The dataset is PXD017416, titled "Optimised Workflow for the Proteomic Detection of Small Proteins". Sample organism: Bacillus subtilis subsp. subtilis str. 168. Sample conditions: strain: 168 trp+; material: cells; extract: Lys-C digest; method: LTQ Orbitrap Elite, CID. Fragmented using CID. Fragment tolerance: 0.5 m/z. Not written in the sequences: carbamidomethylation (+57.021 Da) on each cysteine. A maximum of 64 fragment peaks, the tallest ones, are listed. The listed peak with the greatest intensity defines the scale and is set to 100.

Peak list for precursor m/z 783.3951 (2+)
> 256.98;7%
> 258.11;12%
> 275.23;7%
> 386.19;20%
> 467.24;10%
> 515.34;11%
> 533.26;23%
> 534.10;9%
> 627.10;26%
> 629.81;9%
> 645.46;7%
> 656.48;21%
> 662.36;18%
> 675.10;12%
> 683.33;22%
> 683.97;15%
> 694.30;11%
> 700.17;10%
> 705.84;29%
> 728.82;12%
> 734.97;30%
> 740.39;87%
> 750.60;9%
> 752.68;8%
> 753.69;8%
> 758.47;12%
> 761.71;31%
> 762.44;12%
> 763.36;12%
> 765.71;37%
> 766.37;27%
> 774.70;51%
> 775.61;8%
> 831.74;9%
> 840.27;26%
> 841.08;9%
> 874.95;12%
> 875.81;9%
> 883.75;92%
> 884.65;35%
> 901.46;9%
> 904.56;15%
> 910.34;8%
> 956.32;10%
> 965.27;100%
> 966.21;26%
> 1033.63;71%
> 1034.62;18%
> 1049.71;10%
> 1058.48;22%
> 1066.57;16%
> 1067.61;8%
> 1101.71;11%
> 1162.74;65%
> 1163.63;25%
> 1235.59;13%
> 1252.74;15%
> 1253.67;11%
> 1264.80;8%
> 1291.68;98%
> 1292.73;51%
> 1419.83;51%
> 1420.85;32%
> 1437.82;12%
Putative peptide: SLIGERFTEEEQK - almost certain
Mods: none
Molecular formula: C67H108N18O25
Monoisotopic mass: 1564.7733 Da
Mass error: +1.5 ppm
Intensity explained: 45%
Bonds covered: 10 of 12
Organism: Bacillus subtilis
Precursor neutral mass: 1564.776 Da
Order not shown by the fragments: S1-L2, G4-E5
Peak labels:
> 256.98;7% ?
> 258.11;12% ?
> 275.23;7% y2
> 386.19;20% ?
> 467.24;10% ?
> 515.34;11% y4-18
> 533.26;23% y4
> 534.10;9% y4 iso1
> 627.10;26% y10^2+
> 629.81;9% ?
> 645.46;7% y5-17
> 656.48;21% b6
> 662.36;18% y5
> 675.10;12% ?
> 683.33;22% y11^2+
> 683.97;15% ?
> 694.30;11% ?
> 700.17;10% ?
> 705.84;29% ?
> 728.82;12% ?
> 734.97;30% ?
> 740.39;87% ?
> 750.60;9% ?
> 752.68;8% ?
> 753.69;8% ?
> 758.47;12% ?
> 761.71;31% ?
> 762.44;12% ?
> 763.36;12% y6
> 765.71;37% ?
> 766.37;27% ?
> 774.70;51% p-18^2+
> 775.61;8% ?
> 831.74;9% ?
> 840.27;26% ?
> 841.08;9% ?
> 874.95;12% ?
> 875.81;9% ?
> 883.75;92% ?
> 884.65;35% ?
> 901.46;9% ?
> 904.56;15% b8
> 910.34;8% ?
> 956.32;10% ?
> 965.27;100% ?
> 966.21;26% ?
> 1033.63;71% b9
> 1034.62;18% b9 iso1
> 1049.71;10% ?
> 1058.48;22% ?
> 1066.57;16% y8
> 1067.61;8% y8 iso1
> 1101.71;11% ?
> 1162.74;65% b10
> 1163.63;25% b10 iso1
> 1235.59;13% ?
> 1252.74;15% y10
> 1253.67;11% y10 iso1
> 1264.80;8% ?
> 1291.68;98% b11
> 1292.73;51% b11 iso1
> 1419.83;51% b12
> 1420.85;32% b12 iso1
> 1437.82;12% ?